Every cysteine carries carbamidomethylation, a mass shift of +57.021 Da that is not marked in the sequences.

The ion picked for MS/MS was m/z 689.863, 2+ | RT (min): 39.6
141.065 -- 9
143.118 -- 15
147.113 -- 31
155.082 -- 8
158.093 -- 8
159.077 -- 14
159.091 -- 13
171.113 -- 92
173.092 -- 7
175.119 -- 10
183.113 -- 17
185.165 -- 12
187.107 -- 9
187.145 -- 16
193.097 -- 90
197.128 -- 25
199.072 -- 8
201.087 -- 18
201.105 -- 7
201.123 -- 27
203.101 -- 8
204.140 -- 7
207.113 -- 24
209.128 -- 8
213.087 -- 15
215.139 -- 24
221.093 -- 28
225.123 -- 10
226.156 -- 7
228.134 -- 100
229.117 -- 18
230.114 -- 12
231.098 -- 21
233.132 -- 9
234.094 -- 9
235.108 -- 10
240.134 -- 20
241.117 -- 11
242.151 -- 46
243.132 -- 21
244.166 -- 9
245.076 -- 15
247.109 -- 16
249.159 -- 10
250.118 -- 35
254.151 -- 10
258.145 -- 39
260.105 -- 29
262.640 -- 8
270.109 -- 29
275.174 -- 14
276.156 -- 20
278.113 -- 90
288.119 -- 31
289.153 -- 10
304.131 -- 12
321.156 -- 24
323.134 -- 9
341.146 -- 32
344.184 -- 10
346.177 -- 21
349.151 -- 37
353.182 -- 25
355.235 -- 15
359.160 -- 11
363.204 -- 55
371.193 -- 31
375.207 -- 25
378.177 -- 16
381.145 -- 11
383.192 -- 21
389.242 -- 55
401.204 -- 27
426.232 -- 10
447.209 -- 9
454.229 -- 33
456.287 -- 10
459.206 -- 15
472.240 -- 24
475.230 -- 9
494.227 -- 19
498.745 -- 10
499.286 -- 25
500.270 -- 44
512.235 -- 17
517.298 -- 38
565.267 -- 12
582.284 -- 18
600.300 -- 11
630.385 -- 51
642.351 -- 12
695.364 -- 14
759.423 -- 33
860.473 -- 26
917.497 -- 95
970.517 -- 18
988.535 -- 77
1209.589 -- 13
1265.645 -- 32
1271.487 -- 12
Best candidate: IGGYAGTELQLEK
Posterior probability: 0.99
Formula: C61H99N15O21; Theoretical neutral mass: 1377.7140 Da; Intensity explained: 48%; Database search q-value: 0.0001; From protein: Glucan 1,3-beta-glucosidase (MMYC01_205180, A0A175WBL8); Residues: 542-554; Taxon: Madurella mycetomatis
Fragment matches:
m/z 143.118: a2
m/z 147.113: y1
m/z 171.113: b2
m/z 228.134: b3
m/z 230.114: internal AGT
m/z 258.145: y2-H2O
m/z 270.109: internal GTE-H2O
m/z 276.156: y2
m/z 278.113: internal GGY
m/z 288.119: internal GTE
m/z 344.184: internal TEL
m/z 349.151: internal GGYA
m/z 353.182: internal ELQ-H2O
m/z 355.235: internal LQL
m/z 371.193: internal ELQ
m/z 389.242: y3
m/z 401.204: internal GTEL
m/z 472.240: internal TELQ
m/z 499.286: y4-H2O
m/z 500.270: y4-NH3
m/z 517.298: y4
m/z 630.385: y5
m/z 759.423: y6
m/z 860.473: y7
m/z 917.497: y8
m/z 970.517: y9-H2O
m/z 988.535: y9
m/z 1265.645: y12

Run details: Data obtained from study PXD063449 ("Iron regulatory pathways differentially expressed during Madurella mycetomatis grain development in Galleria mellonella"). The sample originates from Madurella mycetomatis. Sample details: strain: MM55; material: mycelia; treatment: iron limitation; time: 7 days; medium: iron-deplete yeast nitrogen base with glucose and glutamine, pH 6.5; extract: SDS lysate, FASP tryptic digest. The protease here was trypsin. MS instrument: Q Exactive | fragmentation: HCD.